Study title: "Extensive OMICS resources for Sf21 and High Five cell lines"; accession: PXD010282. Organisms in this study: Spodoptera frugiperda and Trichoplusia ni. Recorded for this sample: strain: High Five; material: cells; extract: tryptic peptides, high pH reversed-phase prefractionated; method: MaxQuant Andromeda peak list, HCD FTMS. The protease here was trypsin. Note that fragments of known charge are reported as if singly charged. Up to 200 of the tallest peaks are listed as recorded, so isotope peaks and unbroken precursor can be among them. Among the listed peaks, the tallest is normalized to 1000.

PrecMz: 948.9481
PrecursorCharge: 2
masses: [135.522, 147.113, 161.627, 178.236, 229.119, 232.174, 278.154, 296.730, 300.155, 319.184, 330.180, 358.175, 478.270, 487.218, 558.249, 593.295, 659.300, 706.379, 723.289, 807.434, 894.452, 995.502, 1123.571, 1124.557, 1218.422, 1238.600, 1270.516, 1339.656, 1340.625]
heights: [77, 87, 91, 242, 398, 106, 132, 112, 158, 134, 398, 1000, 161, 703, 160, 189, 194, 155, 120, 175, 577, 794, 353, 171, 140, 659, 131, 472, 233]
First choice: [-17.0265]-QFVEATDGATSTLDSIMK (confidence 0.99)
Chemical formula: C81H129N19O31S
Calculated mass: 1895.8823 Da
Precursor error: -0.3 ppm
Cleavages seen: 13 of 17
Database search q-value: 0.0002
Measured neutral mass: 1895.882 Da
Order not fixed by the main ion series: Q1-V3, G8-A9, S15-I16
Identified fragments: y1 at 147.113, y2 at 278.154, y4 at 478.270, y5 at 593.295, y6 at 706.379, y7 at 807.434, y8 at 894.452, y9 at 995.502, y11 at 1123.571, y12 at 1238.600, y13 at 1339.656, b3 at 358.175, b4 at 487.218, b5 at 558.249, b6 at 659.300, a3 at 330.180, int(VE) at 229.119, int(VEA) at 300.155